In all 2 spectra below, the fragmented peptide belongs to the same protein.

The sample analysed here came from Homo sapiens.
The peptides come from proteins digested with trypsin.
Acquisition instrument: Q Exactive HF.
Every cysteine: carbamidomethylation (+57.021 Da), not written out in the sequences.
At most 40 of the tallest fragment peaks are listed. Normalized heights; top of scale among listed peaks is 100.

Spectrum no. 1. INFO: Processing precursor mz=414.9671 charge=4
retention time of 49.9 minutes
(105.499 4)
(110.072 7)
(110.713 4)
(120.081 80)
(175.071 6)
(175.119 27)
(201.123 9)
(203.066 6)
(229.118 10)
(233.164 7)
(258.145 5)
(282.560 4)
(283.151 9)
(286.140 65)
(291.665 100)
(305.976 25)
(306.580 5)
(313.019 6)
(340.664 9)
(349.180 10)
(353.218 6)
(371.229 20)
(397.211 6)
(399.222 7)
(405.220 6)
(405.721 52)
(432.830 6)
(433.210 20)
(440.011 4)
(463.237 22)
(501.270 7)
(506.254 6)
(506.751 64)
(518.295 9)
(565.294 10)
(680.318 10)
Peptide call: LDGLFVSDLN[Deamidated]GGHRR (very high)
Identified fragments:
(105.499 4) [?]
(110.072 7) [H immonium]
(110.713 4) [?]
(120.081 80) [F immonium]
(175.071 6) [internal SD-CO]
(175.119 27) [y1+]
(201.123 9) [a2+]
(203.066 6) [internal SD]
(229.118 10) [b2+]
(233.164 7) [?]
(258.145 5) [a3+]
(282.560 4) [?]
(283.151 9) [y5-NH3++]
(286.140 65) [b3+]
(291.665 100) [y5++]
(305.976 25) [?]
(306.580 5) [?]
(313.019 6) [?]
(340.664 9) [y6-NH3++]
(349.180 10) [y6++]
(353.218 6) [?]
(371.229 20) [a4+]
(397.211 6) [y7-NH3++]
(399.222 7) [b4+]
(405.220 6) [?]
(405.721 52) [y7++]
(432.830 6) [?]
(433.210 20) [internal DGLF]
(440.011 4) [?]
(463.237 22) [y8++]
(501.270 7) [?]
(506.254 6) [?]
(506.751 64) [y9++]
(518.295 9) [?]
(565.294 10) [y5-NH3+]
(680.318 10) [y6-NH3+]

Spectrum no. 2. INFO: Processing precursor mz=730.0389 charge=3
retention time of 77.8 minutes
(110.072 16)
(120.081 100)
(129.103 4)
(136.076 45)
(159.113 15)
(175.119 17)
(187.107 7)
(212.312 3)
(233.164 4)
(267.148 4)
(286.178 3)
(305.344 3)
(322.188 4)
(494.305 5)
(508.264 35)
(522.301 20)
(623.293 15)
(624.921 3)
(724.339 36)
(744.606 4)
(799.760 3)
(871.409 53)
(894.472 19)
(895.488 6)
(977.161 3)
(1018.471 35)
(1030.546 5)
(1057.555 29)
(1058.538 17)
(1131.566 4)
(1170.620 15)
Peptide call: SVVVHPFAGYLFFTDWFR (very high)
Identified fragments:
(110.072 16) [H immonium]
(120.081 100) [F immonium]
(129.103 4) [?]
(136.076 45) [Y immonium]
(159.113 15) [a2+]
(175.119 17) [y1+]
(187.107 7) [b2+]
(212.312 3) [?]
(233.164 4) [?]
(267.148 4) [?]
(286.178 3) [b3+]
(305.344 3) [?]
(322.188 4) [y2+]
(494.305 5) [a5+]
(508.264 35) [y3+]
(522.301 20) [b5+]
(623.293 15) [y4+]
(624.921 3) [?]
(724.339 36) [y5+]
(744.606 4) [?]
(799.760 3) [?]
(871.409 53) [y6+]
(894.472 19) [b9+]
(895.488 6) [?]
(977.161 3) [?]
(1018.471 35) [y7+]
(1030.546 5) [?]
(1057.555 29) [b10+]
(1058.538 17) [?]
(1131.566 4) [y8+]
(1170.620 15) [b11+]

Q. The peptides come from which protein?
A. Low-density lipoprotein receptor-related protein 2 (LRP2, P98164).